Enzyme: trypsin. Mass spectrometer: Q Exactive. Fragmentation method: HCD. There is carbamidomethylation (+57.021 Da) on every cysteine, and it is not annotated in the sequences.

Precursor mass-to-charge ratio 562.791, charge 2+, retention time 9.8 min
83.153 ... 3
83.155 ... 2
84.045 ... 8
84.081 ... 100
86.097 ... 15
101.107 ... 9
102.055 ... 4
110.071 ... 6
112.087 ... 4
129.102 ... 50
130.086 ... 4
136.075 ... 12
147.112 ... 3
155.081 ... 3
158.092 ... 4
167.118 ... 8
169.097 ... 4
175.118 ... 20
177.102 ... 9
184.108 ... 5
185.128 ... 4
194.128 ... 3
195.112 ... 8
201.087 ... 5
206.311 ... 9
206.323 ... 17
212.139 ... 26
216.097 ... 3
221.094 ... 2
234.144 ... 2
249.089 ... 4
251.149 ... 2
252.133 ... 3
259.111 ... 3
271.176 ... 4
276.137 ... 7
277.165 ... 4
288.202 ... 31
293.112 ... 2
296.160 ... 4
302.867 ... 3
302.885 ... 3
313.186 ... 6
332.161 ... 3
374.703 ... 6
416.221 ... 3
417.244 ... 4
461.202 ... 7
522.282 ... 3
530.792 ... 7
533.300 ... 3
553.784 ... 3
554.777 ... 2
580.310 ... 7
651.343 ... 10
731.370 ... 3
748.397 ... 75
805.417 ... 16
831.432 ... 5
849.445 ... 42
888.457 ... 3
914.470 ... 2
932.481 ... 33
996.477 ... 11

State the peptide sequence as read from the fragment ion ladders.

The precursor ion at m/z 562.791 carries charge 2+, so its neutral mass is 1123.567 Da.

y series, read from the C-terminus, beginning at water plus a proton (19.018):
y1 175.118: +156.100 = R
y2 288.202: +113.084 = L/I
y3 417.244: +129.042 = E
y4 580.310: +163.066 = Y
y5 651.343: +71.033 = A
y6 748.397: +97.054 = P
y7 849.445: +101.048 = T
y8 996.477: +147.032 = M(+15.99)
MH+ exceeds the last y ion by 128.10, corresponding to K

matched_peptide = KM[Oxidation]TPAYEIR; calculated_mass = 1123.570 Da. These steps cannot tell L from I.

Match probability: 99%
Annotated peaks: E-H2O immonium (84.045), K-NH3 immonium (84.081), L/I immonium (86.097), a1 (101.107), E immonium (102.055), R-NH3 immonium (112.087), Y immonium (136.075), y1-NH3 (158.092), int PA (169.097), y1 (175.118), b2-CH4SO (212.139), int M[Oxidation]T-CO (221.094), int M[Oxidation]T (249.089), b2-NH3 (259.111), y2-NH3 (271.176), b2 (276.137), y2 (288.202), int YE (293.112), b3-CH4SO (313.186), int PAY (332.161), y6^2 (374.703), y7-H2O^2 (416.221), y3 (417.244), int PAYE (461.202), precursor-CH4SO^2 (530.792), precursor-H2O^2 (553.784), y4 (580.310), y5 (651.343), y6-NH3 (731.370), y6 (748.397), y7-H2O (831.432), y7 (849.445), y8-CH4SO (932.481), y8 (996.477)